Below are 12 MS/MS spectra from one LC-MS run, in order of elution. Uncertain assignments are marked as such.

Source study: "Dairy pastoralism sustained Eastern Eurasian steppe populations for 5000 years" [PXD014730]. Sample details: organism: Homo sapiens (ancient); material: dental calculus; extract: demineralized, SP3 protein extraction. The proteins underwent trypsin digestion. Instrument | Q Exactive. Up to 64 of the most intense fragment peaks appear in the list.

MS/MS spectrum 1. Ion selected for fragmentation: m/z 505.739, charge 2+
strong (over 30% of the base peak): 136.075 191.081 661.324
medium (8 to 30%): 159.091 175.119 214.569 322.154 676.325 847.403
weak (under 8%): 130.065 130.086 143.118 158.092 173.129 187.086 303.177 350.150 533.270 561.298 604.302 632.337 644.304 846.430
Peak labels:
y(1): 175.119
y(4): 533.270
y(5): 604.302
y(6): 661.324
y(7): 847.403
b(2): 350.150
y(1)-NH3: 158.092
y(6)-NH3: 644.304
a(2): 322.154
imm Y: 136.075
imm W: 159.091
Match: YWGAQTER
Assignment confidence: probable, 90%
Not ruled out: none in contention

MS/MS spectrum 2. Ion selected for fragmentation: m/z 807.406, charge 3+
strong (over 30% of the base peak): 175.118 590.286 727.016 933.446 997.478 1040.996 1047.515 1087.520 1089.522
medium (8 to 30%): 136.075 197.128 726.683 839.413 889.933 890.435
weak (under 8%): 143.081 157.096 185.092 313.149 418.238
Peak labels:
y(1): 175.118
y(3): 418.238
y(5): 590.286
y(15)++: 839.413
y(16)++: 889.933
y(17)++: 933.446
y(19)++: 997.478
y(20)++: 1040.996
y(21)++: 1089.522
y(21)+++: 726.683
b(2): 143.081
int. PS-CO: 157.096
int. PS: 185.092
int. VP: 197.128
int. PSGA: 313.149
y(21)+++ M+1: 727.016
y(16)++ M+1: 890.435
Match: AAVPSGASTGAFEAVELRDGDKDR via the M+1 peak
Assignment confidence: probable, 90%
Not ruled out: none in contention

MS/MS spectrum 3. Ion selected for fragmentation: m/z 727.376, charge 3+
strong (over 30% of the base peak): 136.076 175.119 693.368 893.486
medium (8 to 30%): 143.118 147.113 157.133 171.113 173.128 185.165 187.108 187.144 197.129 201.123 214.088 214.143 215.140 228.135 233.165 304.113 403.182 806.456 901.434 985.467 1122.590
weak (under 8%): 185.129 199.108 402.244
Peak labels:
y(1): 175.119
y(3): 402.244
y(6): 693.368
y(7): 806.456
y(8): 893.486
y(10): 1122.590
b(3): 304.113
b(4): 403.182
int. VA-CO: 143.118
int. VA: 171.113
int. SI-CO: 173.128
int. IT-CO: 187.144
int. IT-H2O: 197.129
int. SI: 201.123
int. IT: 215.140
int. QV: 228.135
imm Y: 136.076
Match: STDVVAGEAGGITQSIGAYQVR via the M+1 peak
Assignment confidence: probable, 90%
Not ruled out: none in contention

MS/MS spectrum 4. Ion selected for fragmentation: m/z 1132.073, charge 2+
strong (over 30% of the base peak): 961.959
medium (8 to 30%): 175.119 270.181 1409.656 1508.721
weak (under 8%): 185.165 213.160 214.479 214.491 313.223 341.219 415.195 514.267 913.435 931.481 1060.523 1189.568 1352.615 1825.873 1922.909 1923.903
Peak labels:
y(1): 175.119
y(9): 931.481
y(10): 1060.523
y(11): 1189.568
y(13): 1409.656
y(14): 1508.721
y(17): 1825.873
y(17)++: 913.435
y(18): 1922.909
y(18)++: 961.959
b(2): 213.160
b(3): 270.181
b(4): 341.219
a(2): 185.165
a(4): 313.223
int. PPGY: 415.195
int. PPGYV: 514.267
y(18) M+1: 1923.903
Match: LVGAPPGYVGYEEGGQ[Deamidated]LTEAVR
Assignment confidence: probable, 85%
Not ruled out: none in contention

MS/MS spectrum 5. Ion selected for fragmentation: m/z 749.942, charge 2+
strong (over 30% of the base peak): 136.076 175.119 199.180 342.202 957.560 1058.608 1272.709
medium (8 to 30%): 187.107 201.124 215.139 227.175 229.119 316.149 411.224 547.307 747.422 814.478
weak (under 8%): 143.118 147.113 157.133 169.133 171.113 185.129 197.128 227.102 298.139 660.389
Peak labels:
y(1): 147.113
y(5): 547.307
y(6): 660.389
y(7): 747.422
y(9): 957.560
y(10): 1058.608
y(12): 1272.709
b(2): 227.175
b(3): 342.202
a(2): 199.180
int. LG-CO: 143.118
int. LG: 171.113
int. VT: 201.124
int. ID: 229.119
int. DVT-H2O: 298.139
int. DVT: 316.149
Match: LIDVTPLSLGIETK
Assignment confidence: likely, 65%
Not ruled out: LLDVTPLSLGIETK (unlikely, 35%)

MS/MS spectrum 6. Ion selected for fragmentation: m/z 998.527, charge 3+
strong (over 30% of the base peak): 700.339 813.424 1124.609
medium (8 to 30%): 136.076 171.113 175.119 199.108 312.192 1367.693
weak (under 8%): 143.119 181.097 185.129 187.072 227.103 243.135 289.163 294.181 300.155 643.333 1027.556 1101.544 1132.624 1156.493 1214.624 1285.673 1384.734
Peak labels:
y(1): 175.119
y(3): 289.163
y(7): 700.339
y(8): 813.424
y(10): 1027.556
y(11): 1124.609
y(14): 1367.693
b(2): 171.113
b(12): 1101.544
b(13): 1214.624
b(14): 1285.673
b(15): 1384.734
a(2): 143.119
int. PT-H2O: 181.097
int. AI: 185.129
int. EG: 187.072
int. PT: 199.108
int. EP: 227.103
int. LE: 243.135
int. PTI-H2O: 294.181
int. LEG: 300.155
int. PTI: 312.192
Match: AVGIDLGTTN[Deamidated]SAIAVLEGGEPTIIPNAEGGR
Assignment confidence: likely, 75%
Not ruled out: none in contention

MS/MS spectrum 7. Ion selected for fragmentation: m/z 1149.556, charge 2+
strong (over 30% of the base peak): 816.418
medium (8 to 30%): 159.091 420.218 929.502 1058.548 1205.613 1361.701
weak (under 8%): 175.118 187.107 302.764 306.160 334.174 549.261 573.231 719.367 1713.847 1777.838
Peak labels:
y(1): 175.118
y(4): 420.218
y(5): 549.261
y(7): 719.367
y(8): 816.418
y(9): 929.502
y(10): 1058.548
y(11): 1205.613
y(13): 1361.701
y(17): 1777.838
b(2): 187.107
b(3): 334.174
y(17)-CH4SO: 1713.847
imm W: 159.091
Match: SVFWN[Deamidated]GPM[Oxidation]GVFEIPGLESGTR via the M+1 peak
Assignment confidence: probable, 90%
Not ruled out: none in contention

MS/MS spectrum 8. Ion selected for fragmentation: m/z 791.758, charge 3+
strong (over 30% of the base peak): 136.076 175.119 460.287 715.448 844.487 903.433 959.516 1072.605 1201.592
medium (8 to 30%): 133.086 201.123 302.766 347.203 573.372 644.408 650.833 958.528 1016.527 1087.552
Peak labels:
y(1): 175.119
y(3): 347.203
y(4): 460.287
y(5): 573.372
y(6): 644.408
y(7): 715.448
y(8): 844.487
y(9): 959.516
y(10): 1072.605
b(9): 903.433
b(10): 1016.527
b(11): 1087.552
b(12): 1201.592
b(13)++: 650.833
Match: RTPGFTGADLANVLN[Deamidated]EAALLTAR via the M+1 peak
Assignment confidence: probable, 90%
Not ruled out: none in contention

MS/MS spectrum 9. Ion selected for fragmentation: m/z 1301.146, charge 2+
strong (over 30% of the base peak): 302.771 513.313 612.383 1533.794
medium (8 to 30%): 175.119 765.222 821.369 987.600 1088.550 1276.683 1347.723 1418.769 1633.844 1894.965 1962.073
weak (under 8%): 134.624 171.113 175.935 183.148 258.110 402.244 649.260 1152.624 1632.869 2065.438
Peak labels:
y(1): 175.119
y(4): 513.313
y(5): 612.383
y(8): 987.600
y(11): 1276.683
y(12): 1347.723
y(13): 1418.769
y(14): 1533.794
y(15): 1632.869
y(17): 1894.965
b(8): 821.369
int. DAA: 258.110
Match: VDGSSLFDFVDAASSDLYVVPQLR via the M+1 peak
Assignment confidence: probable, 90%
Not ruled out: none in contention

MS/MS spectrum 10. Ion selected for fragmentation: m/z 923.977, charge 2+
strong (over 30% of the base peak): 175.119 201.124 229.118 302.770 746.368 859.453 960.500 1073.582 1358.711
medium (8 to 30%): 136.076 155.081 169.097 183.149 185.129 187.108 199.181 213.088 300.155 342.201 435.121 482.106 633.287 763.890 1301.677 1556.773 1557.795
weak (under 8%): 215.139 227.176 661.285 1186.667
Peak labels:
y(1): 175.119
y(5): 633.287
y(6): 746.368
y(7): 859.453
y(8): 960.500
y(9): 1073.582
y(10): 1186.667
y(12): 1358.711
b(2): 227.176
b(3): 342.201
b(6): 661.285
y(14)-CH4SO: 1556.773
a(2): 199.181
int. LD-CO: 201.124
int. LT: 215.139
int. LD: 229.118
int. DM[Oxidation]GD: 435.121
Match: ILDM[Oxidation]GDLLTLIEQ[Deamidated]AER
Assignment confidence: probable, 95%
Not ruled out: none in contention

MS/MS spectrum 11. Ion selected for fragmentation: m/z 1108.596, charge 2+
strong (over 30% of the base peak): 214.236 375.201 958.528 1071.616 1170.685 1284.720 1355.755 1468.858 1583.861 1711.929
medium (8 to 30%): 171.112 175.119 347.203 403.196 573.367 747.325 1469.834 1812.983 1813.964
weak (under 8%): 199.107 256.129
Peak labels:
y(1): 175.119
y(3): 347.203
y(5): 573.367
y(9): 958.528
y(10): 1071.616
y(11): 1170.685
y(12): 1284.720
y(13): 1355.755
y(14): 1468.858
y(15): 1583.861
y(17): 1711.929
y(18): 1812.983
b(2): 199.107
b(3): 256.129
b(4): 403.196
b(8): 747.325
a(2): 171.112
a(4): 375.201
Match: TPGFTGADLANVLNEAALLTAR via the M+1 peak
Assignment confidence: confident, 99%
Not ruled out: none in contention

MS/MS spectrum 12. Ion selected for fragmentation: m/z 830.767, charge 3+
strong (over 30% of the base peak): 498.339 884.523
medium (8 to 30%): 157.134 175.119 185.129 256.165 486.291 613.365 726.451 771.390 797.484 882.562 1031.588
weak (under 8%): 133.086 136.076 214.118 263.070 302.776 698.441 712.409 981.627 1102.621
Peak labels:
y(1): 175.119
y(4): 498.339
y(5): 613.365
y(6): 726.451
y(7): 797.484
y(8): 884.523
y(9): 1031.588
y(10): 1102.621
b(2): 185.129
b(3): 256.165
a(2): 157.134
Match: ALAAETDILLMDEAFSALDPLIR via the M+2 peak
Assignment confidence: probable, 90%
Not ruled out: none in contention